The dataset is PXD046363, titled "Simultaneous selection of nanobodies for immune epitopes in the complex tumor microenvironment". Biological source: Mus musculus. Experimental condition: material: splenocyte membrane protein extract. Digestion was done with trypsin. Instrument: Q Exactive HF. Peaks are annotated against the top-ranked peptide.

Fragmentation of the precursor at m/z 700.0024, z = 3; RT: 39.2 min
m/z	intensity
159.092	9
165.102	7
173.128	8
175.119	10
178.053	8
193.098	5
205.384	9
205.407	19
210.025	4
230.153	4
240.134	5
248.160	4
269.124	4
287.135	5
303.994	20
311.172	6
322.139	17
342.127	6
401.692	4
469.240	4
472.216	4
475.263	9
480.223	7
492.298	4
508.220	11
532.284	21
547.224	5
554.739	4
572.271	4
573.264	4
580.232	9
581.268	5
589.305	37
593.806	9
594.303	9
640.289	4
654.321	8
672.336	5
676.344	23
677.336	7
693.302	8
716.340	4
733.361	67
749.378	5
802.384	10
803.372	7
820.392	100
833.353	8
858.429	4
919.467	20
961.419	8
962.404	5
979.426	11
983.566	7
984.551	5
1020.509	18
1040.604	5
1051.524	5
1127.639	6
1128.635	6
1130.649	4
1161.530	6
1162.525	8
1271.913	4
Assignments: no assignments
Possible peptides: not identified
Neutral mass: 2096.985 Da